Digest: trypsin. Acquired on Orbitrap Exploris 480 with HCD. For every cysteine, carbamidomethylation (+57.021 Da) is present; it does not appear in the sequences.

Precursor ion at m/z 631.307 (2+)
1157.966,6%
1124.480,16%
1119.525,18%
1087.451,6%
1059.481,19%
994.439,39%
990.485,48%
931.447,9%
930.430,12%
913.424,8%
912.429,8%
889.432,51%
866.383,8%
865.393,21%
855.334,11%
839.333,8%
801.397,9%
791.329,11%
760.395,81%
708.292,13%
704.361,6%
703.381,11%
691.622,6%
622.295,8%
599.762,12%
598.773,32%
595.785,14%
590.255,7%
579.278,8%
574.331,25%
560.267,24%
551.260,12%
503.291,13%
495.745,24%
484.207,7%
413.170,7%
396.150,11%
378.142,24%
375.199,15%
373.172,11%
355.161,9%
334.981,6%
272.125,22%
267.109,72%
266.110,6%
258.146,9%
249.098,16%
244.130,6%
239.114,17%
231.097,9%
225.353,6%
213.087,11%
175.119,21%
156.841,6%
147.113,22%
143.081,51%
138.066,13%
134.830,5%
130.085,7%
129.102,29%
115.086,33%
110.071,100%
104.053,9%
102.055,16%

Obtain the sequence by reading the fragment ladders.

The precursor, m/z 631.307 with charge state 2+, has neutral mass 1260.599 Da.

y ladder, starting at 19.018 for water plus a proton, read from the C-terminus:
y1 175.119: +156.101 = R
y3 375.199: +200.080 = possibly A + E
y4 503.291: +128.092 = K
y5 574.331: +71.040 = A
y6 703.381: +129.050 = E
y7 760.395: +57.014 = G
y8 889.432: +129.037 = E
y9 990.485: +101.053 = T
y10 1119.525: +129.040 = E
From the last y ion to the whole peptide (MH+): 142.08 = maybe A + A

b ions in order from the N-terminus, measured from a proton (1.007):
b2 143.081: +142.074 = maybe A + A
b3 272.125: +129.044 = E
b4 373.172: +101.047 = T

Together the steps give <gap 142.074>ETEGEAK<gap 200.080>R, with each open stretch written as its mass.

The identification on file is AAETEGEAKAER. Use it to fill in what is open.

- AA: calculated 142.074, observed 142.074
- AE: calculated 200.080, observed 200.080
The peptide's calculated mass is 1260.595 Da.

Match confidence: 0.99
Fragment matches:
| m/z | ion |
|---|---|
| 102.06 | imm. E |
| 115.09 | a2 |
| 143.08 | b2 |
| 175.12 | y1 |
| 213.09 | int. ET-H2O |
| 231.10 | int. ET |
| 244.13 | a3 |
| 272.13 | b3 |
| 355.16 | b4-H2O |
| 373.17 | b4 |
| 375.20 | y3 |
| 484.21 | b5-H2O |
| 495.75 | y9++ |
| 503.29 | y4 |
| 551.26 | y10-H2O++ |
| 560.27 | y10++ |
| 574.33 | y5 |
| 595.79 | y11++ |
| 622.30 | prec-H2O++ |
| 703.38 | y6 |
| 760.40 | y7 |
| 889.43 | y8 |
| 990.49 | y9 |
| 1119.53 | y10 |